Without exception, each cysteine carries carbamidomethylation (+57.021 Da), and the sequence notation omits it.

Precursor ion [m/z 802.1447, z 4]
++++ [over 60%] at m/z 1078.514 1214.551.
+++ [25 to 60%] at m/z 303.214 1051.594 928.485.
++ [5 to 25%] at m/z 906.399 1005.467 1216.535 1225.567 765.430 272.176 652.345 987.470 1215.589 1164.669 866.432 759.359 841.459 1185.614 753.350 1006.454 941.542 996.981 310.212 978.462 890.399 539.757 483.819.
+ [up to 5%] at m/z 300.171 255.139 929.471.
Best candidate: WLQDTFDVPLVIMMTDDEKYLFSDKR
Match probability: 90%
Molecular formula: C146H221N33O44S2
Calculated monoisotopic mass: 3204.5512 Da
Precursor mass error: -0.5 ppm
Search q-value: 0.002
Protein: Tryptophan--tRNA ligase, cytoplasmic (SMACR_06611, A0A8S8ZID7)
Position in protein: 131-156
Organism: Sordaria macrospora
Neutral mass: 3204.550 Da
Peak labels:
  303.21 y2
  652.35 y5
  765.43 y6
  928.49 y7
  1185.61 y9
  300.17 b2
  906.40 b7
  1005.47 b8
  1215.59 b10
  987.47 b8-H2O
  272.18 a2
  310.21 internal-VPL

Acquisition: The sample was sourced from Sordaria macrospora. Recorded for this sample: strain: R19027 (wild type); genotype: wild type; genome: PRJNA391581; material: mycelium; time: 7 days; medium: BMM liquid medium; method: trypsin digestion, pH 8. Enzyme used for proteolysis: trypsin.